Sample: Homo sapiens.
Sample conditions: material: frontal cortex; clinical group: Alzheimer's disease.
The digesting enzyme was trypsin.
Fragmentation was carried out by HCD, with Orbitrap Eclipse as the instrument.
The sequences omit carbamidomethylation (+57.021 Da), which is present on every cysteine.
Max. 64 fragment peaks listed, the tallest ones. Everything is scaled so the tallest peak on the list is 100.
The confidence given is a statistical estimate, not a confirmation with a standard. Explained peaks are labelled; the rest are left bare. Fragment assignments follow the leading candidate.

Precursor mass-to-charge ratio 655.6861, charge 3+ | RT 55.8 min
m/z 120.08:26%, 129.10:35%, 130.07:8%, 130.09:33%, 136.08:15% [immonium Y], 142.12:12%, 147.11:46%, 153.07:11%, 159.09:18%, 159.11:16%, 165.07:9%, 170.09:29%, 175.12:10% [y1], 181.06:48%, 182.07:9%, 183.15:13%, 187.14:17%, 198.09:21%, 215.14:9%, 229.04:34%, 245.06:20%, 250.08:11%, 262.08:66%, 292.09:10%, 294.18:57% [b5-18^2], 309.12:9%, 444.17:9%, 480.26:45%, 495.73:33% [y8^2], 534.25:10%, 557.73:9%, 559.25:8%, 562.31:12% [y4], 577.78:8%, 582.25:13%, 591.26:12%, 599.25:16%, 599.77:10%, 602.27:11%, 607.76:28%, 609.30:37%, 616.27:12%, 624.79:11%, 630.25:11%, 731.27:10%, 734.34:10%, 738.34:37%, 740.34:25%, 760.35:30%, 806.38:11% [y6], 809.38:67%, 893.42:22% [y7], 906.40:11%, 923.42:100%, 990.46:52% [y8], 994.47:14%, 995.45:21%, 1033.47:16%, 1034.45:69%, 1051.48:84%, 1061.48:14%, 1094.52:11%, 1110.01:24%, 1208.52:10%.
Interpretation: KLVTYLASVPSEDVCKR
Certainty: strong
Mods: only the fixed ones | Precursor mass error: -1.8 ppm | Intensity explained: 14% | Bond coverage: 5 of 16 | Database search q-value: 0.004 | Species: Homo sapiens